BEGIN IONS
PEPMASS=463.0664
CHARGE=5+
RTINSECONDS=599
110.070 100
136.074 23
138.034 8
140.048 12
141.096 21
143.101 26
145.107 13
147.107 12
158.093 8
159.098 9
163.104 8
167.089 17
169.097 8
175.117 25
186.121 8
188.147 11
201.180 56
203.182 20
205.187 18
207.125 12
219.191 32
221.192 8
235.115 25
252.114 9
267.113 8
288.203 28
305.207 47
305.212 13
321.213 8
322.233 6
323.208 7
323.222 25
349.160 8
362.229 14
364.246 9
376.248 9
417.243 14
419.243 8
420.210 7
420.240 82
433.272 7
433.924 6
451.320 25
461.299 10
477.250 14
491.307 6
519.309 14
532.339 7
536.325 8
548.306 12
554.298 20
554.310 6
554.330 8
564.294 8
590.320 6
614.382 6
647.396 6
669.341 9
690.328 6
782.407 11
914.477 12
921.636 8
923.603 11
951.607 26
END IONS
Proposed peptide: (+304.21)-DVK(+304.21)PHNVMIDHELR
Chance of being right: 0.99
Other possibilities: none
Formula: C87[13C]14H167N29[15N]2O28S
Monoisotopic mass: 2310.2728 Da
Precursor error: +9.9 ppm
Matched intensity: 35%
Backbone bonds with an ion: 10 of 13
Neutral mass: 2310.296 Da
Annotated peaks: Imm-H at 110.070, y1-NH3 at 158.093, y1 at 175.117, y2 at 288.203, tag ion at 305.212, int. PHN at 349.160, y3 at 417.243, b1 at 420.240, b6+++ at 433.924, a2 at 491.307, b2 at 519.309, y4 at 554.310, y5 at 669.341, y6 at 782.407, a3 at 923.603, b3 at 951.607

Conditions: Sample from Arachis hypogaea. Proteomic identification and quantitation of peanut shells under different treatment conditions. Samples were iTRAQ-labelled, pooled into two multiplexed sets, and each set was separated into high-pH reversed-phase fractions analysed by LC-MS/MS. Sample conditions: run type: fraction series; material: shell; extract: high-pH reversed-phase peptide fraction; itraq channels: mixed treatment conditions. The peptides come from proteins digested with trypsin. Measured on TripleTOF 5600.